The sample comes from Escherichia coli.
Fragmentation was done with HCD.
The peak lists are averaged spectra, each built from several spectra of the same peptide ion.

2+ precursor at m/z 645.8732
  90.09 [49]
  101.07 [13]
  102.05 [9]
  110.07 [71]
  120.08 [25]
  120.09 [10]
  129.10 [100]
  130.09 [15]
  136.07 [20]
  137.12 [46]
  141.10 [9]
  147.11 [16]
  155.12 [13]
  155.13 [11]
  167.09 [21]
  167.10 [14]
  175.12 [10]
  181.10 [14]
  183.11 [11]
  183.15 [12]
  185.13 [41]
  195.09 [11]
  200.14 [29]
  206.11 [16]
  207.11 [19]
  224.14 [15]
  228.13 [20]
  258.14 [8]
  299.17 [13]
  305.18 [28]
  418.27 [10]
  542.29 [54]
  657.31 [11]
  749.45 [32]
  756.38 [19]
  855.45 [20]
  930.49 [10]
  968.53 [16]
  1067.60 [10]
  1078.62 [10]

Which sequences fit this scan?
{"GR[+10.0083]VLVVDGGGSVR[+10.0083]": 0.99}

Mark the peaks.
{"y1": 185.13, "y6": 542.29, "y7": 657.31, "y8": 756.38, "y9": 855.45, "y10": 968.53, "y11": 1067.60, "b2": 224.14, "b7": 749.45, "b2-NH3": 207.11}